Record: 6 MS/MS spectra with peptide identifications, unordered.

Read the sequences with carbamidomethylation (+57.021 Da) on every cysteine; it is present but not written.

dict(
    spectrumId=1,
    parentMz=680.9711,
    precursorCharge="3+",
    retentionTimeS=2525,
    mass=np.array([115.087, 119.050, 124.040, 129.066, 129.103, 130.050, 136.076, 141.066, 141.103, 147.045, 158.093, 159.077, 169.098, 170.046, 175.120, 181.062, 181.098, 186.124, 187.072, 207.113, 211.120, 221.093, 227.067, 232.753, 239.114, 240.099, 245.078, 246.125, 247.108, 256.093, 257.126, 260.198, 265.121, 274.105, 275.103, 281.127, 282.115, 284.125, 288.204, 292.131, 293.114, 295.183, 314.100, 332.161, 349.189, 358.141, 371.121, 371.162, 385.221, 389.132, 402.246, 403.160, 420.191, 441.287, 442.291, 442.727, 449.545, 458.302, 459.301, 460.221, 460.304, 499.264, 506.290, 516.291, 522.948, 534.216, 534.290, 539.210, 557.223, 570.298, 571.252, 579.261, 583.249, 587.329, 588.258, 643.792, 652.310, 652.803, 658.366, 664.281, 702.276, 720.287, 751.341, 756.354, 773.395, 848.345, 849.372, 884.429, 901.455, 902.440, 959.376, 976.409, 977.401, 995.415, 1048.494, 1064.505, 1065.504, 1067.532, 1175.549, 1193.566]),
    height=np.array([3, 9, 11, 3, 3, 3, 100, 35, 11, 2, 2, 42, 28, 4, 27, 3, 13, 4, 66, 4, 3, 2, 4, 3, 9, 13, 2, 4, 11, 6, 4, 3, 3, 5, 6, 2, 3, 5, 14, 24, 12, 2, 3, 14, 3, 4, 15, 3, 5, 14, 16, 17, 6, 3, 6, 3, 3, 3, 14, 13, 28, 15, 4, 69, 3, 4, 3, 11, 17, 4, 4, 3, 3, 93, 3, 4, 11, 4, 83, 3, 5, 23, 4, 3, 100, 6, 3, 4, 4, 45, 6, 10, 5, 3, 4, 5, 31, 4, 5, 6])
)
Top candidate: GESDPAYQQYQ[Deamidated]DAANNLR (98%)
Elemental formula: C85H125N25O34
Share of listed intensity explained: 76%
Protein: Protein disulfide-isomerase A4 (PDIA4, P13667)
Neutral mass: 2039.891 Da
Ions assigned: 175.120 y1, 288.204 y2, 402.246 y3, 516.291 y4, 587.329 y5, 658.366 y6, 773.395 y7, 902.440 y8, 1065.504 y9, 1193.566 y10, 187.072 b2, 274.105 b3, 389.132 b4, 557.223 b6, 720.287 b7, 848.345 b8, 976.409 b9, 158.093 y1-NH3, 385.221 y3-NH3, 499.264 y4-NH3, 570.298 y5-NH3, 884.429 y8-H2O, 1175.549 y10-H2O, 652.310 y11-H2O²⁺, 652.803 y11-NH3²⁺, 256.093 b3-H2O, 371.121 b4-H2O, 539.210 b6-H2O, 702.276 b7-H2O, 959.376 b9-NH3, 159.077 a2, 141.103 internal PA-CO, 169.098 internal PA, 245.078 internal Q[Deamidated]D, 257.126 internal QQ, 265.121 internal YQ[Deamidated]-CO, 284.125 internal DPA, 292.131 internal YQ, 293.114 internal YQ[Deamidated], 332.161 internal PAY, 420.191 internal YQQ, 460.221 internal PAYQ, 751.341 internal PAYQQY, 136.076 imm Y

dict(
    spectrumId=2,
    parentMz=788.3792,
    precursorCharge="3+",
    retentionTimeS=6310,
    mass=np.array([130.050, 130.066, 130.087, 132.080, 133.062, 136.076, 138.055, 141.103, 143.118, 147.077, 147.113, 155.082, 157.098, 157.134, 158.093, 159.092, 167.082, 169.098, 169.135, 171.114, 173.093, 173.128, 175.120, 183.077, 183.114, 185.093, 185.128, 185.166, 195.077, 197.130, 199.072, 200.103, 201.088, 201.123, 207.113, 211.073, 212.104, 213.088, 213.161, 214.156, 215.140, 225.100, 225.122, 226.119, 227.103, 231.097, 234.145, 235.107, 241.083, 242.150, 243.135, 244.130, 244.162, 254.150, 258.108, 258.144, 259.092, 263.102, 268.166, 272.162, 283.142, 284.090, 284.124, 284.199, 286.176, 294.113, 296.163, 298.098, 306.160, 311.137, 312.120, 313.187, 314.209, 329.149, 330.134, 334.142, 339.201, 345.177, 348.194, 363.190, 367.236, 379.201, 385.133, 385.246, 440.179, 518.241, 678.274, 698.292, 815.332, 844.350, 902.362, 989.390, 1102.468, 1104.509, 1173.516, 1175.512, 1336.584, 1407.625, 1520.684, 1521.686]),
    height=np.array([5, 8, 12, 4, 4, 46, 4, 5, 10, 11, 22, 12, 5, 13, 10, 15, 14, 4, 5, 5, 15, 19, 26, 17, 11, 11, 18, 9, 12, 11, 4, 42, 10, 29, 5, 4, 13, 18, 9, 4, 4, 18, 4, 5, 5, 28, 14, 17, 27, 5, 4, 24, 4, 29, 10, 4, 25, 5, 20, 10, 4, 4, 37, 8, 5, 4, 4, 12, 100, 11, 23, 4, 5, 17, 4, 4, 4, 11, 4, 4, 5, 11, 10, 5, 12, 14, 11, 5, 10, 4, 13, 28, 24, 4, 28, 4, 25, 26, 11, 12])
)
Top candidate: EEAQLATVLAYALSSHCPDMR via the M+1 peak (90%)
Elemental formula: C100H160N28O34S2
Share of listed intensity explained: 49%
Protein: Beta-1,4-glucuronyltransferase 1 (B4GAT1, O43505)
Neutral mass: 2362.116 Da (M+1 peak)
Ions assigned: 175.120 y1, 306.160 y2, 518.241 y4, 678.274 y5, 815.332 y6, 902.362 y7, 989.390 y8, 1102.468 y9, 1173.516 y10, 1336.584 y11, 1407.625 y12, 1520.684 y13, 259.092 b2, 330.134 b3, 158.093 y1-NH3, 241.083 b2-H2O, 312.120 b3-H2O, 440.179 b4-H2O, 231.097 a2, 254.150 internal ATV-H2O, 268.166 internal LAT-H2O, 272.162 internal ATV, 284.199 internal VLA, 286.176 internal LAT, 311.137 internal EAQ-H2O, 313.187 internal AQL, 314.209 internal TVL, 329.149 internal EAQ, 348.194 internal LAY, 385.133 internal SHC, 385.246 internal LATV, 136.076 imm Y, 1521.686 y13 13C

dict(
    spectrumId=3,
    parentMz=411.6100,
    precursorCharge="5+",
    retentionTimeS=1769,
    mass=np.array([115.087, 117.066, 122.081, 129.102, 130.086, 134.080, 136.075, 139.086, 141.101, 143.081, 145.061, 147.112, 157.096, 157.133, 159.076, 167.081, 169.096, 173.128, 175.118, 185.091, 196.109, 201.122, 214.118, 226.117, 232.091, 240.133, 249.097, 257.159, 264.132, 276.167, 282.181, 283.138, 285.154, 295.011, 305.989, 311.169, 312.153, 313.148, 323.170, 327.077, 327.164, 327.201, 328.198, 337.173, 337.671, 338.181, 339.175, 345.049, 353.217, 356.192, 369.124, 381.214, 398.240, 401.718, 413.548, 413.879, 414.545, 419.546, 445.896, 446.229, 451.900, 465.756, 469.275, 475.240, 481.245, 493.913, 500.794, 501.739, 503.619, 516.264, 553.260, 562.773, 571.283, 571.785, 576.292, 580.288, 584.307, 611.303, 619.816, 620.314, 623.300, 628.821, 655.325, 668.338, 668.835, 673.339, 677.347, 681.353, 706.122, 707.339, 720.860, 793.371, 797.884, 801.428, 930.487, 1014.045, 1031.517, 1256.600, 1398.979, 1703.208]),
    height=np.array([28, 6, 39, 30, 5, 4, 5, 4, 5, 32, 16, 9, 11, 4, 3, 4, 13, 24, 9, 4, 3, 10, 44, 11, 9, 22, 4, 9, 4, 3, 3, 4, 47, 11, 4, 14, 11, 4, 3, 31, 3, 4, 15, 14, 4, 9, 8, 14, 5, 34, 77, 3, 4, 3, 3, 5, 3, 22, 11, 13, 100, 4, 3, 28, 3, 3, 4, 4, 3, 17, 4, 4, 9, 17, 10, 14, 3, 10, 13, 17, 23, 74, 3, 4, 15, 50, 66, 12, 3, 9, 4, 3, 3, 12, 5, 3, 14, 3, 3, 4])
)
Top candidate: AAAAALSGSPPQTEKPTHYR via the M+1 peak (90%)
Elemental formula: C89H141N27O29
Share of listed intensity explained: 64%
Protein: Putative E3 ubiquitin-protein ligase UNKL (UNKL, Q9H9P5)
Neutral mass: 2053.014 Da (M+1 peak)
Ions assigned: 175.118 y1, 338.181 y2, 475.240 y3, 576.292 y4, 673.339 y5, 337.173 y5²⁺, 801.428 y6, 930.487 y7, 1031.517 y8, 516.264 y8²⁺, 580.288 y9²⁺, 628.821 y10²⁺, 419.546 y10³⁺, 677.347 y11²⁺, 451.900 y11³⁺, 720.860 y12²⁺, 143.081 b2, 214.118 b3, 285.154 b4, 356.192 b5, 469.275 b6, 655.325 y5-H2O, 571.283 y9-H2O²⁺, 571.785 y9-NH3²⁺, 619.816 y10-H2O²⁺, 620.314 y10-NH3²⁺, 668.338 y11-H2O²⁺, 668.835 y11-NH3²⁺, 196.109 b3-H2O, 115.087 a2, 257.159 a4, 328.198 a5, 117.066 internal SG-CO, 145.061 internal SG, 157.096 internal SP-CO, 167.081 internal SP-H2O, 173.128 internal LS-CO, 185.091 internal SP, 201.122 internal LS, 226.117 internal PQ, 232.091 internal SGS, 323.170 internal PPQ, 327.164 internal PQT, 327.201 internal KPT, 553.260 internal PPQTE, 681.353 internal PPQTEK, 136.075 imm Y

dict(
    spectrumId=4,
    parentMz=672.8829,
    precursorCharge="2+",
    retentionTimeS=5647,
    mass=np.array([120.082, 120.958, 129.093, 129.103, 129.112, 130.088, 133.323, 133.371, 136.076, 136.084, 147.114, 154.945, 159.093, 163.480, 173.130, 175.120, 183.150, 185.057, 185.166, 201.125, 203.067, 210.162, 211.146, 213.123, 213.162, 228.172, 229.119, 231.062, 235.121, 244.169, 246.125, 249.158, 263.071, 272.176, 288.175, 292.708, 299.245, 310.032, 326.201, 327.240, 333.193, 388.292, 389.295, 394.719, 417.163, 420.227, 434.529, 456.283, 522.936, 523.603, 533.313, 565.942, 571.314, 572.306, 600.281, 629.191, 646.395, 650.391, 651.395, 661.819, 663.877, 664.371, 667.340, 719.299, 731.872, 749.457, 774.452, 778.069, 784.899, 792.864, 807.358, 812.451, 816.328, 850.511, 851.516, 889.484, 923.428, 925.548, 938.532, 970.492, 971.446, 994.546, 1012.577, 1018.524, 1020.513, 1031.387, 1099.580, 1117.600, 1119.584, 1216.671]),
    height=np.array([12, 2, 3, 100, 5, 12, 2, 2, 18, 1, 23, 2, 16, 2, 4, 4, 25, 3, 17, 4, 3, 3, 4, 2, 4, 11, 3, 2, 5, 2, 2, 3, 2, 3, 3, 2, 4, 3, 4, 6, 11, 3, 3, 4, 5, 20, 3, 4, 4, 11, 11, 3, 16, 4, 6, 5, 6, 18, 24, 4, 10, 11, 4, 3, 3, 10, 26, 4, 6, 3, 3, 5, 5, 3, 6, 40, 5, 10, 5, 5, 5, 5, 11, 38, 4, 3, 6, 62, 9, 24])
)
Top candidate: KVVEN[Deamidated]GALLSWK (99%)
Elemental formula: C62H101N15O18
Share of listed intensity explained: 61%
Protein: Dystroglycan 1 (DAG1, Q14118)
Neutral mass: 1343.751 Da
Ions assigned: 147.114 y1, 333.193 y2, 420.227 y3, 533.313 y4, 646.395 y5, 774.452 y7, 889.484 y8, 1018.524 y9, 1117.600 y10, 1216.671 y11, 228.172 b2, 327.240 b3, 456.283 b4, 571.314 b5, 812.451 b8, 925.548 b9, 1012.577 b10, 129.103 y1-H2O, 130.088 y1-NH3, 1099.580 y10-H2O, 210.162 b2-H2O, 211.146 b2-NH3, 994.546 b10-H2O, 299.245 a3, 663.877 precursor-H2O²⁺, 664.371 precursor-NH3²⁺, 173.130 internal LS-CO, 201.125 internal LS, 229.119 internal VE, 159.093 imm W

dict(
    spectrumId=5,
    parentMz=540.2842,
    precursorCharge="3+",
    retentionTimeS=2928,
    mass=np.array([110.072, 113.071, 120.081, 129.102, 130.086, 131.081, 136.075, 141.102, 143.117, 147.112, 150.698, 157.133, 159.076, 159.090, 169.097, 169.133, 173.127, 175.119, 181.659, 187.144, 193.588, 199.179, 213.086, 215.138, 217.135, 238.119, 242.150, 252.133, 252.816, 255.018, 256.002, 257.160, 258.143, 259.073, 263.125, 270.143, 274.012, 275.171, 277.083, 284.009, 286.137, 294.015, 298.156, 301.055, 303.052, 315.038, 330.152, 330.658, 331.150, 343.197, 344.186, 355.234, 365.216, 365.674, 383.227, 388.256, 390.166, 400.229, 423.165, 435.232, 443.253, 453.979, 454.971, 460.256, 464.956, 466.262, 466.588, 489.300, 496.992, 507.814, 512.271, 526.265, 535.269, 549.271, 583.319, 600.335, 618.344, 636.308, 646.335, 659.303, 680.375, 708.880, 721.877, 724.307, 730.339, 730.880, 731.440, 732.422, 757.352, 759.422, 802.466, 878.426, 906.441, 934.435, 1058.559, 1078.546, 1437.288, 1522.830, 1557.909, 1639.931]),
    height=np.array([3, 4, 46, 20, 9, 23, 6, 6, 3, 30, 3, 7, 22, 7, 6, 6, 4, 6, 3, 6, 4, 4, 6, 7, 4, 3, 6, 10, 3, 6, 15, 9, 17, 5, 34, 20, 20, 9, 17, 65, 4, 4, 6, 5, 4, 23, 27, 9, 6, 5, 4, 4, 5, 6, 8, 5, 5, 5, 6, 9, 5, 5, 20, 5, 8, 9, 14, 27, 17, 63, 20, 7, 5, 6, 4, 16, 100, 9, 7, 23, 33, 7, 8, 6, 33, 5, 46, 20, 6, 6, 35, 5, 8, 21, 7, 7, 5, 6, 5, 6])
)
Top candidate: ASPATIEM[Oxidation]AIETLQK (99%)
Elemental formula: C69H119N17O25S
Share of listed intensity explained: 34%
Protein: Transcription factor RFX3 (RFX3, P48380)
Neutral mass: 1617.831 Da
Ions assigned: 147.112 y1, 275.171 y2, 388.256 y3, 489.300 y4, 618.344 y5, 802.466 y7, 1078.546 y9, 730.880 y13²⁺, 159.076 b2, 129.102 y1-H2O, 130.086 y1-NH3, 257.160 y2-H2O, 258.143 y2-NH3, 600.335 y5-H2O, 721.877 y13-H2O²⁺, 238.119 b3-H2O, 131.081 a2, 252.133 internal PAT-H2O, 270.143 internal PAT, 343.197 internal TLQ, 383.227 internal PATI, 390.166 internal IEM[Oxidation], 512.271 internal PATIE, 659.303 internal PATIEM[Oxidation]

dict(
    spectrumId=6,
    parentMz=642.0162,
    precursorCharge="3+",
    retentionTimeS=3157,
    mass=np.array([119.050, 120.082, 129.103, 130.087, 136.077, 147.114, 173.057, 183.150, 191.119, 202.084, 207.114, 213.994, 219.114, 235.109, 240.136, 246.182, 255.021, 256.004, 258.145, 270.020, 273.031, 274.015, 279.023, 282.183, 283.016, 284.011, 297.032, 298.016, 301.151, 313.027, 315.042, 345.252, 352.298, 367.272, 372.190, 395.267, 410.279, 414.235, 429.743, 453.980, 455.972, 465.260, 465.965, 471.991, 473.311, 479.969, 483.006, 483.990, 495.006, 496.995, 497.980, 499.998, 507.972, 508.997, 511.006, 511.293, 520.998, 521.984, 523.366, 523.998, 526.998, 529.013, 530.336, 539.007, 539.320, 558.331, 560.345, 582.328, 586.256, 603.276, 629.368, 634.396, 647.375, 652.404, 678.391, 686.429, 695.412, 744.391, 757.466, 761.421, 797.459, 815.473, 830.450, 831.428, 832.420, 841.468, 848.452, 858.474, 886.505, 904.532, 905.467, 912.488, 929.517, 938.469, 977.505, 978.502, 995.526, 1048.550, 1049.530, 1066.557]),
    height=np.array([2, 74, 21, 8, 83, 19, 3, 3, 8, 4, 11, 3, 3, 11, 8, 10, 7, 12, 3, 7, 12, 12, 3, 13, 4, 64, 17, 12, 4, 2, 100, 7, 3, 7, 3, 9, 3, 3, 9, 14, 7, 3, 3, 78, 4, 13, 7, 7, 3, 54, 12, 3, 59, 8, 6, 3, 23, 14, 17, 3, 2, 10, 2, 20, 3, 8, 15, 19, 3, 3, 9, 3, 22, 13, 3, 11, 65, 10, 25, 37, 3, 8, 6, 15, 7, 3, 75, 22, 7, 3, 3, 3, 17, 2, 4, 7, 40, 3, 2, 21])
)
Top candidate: [Carbamyl]-EKPLALYAFSNSSQVVK (99%)
Elemental formula: C87H138N22O27
Share of listed intensity explained: 49%
Protein: Aldehyde dehydrogenase family 3 member B1 (ALDH3B1, P43353)
Neutral mass: 1923.027 Da
Ions assigned: 147.114 y1, 246.182 y2, 345.252 y3, 473.311 y4, 560.345 y5, 647.375 y6, 761.421 y7, 848.452 y8, 995.526 y9, 1066.557 y10, 173.057 b1, 301.151 b2, 511.293 b4, 582.328 b5, 695.412 b6, 858.474 b7, 429.743 b7²⁺, 929.517 b8, 465.260 b8²⁺, 129.103 y1-H2O, 130.087 y1-NH3, 629.368 y6-H2O, 744.391 y7-NH3, 830.450 y8-H2O, 831.428 y8-NH3, 977.505 y9-H2O, 978.502 y9-NH3, 1048.550 y10-H2O, 1049.530 y10-NH3, 678.391 b6-NH3, 912.488 b8-NH3, 191.119 internal AF-CO, 202.084 internal SN, 207.114 internal YA-CO, 219.114 internal AF, 235.109 internal YA, 282.183 internal PLA, 395.267 internal PLAL, 410.279 internal KPLA, 414.235 internal SQVV, 558.331 internal PLALY, 120.082 imm F, 136.077 imm Y

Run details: The sample was sourced from Homo sapiens. Protease: trypsin. Note that fragmentation was by HCD.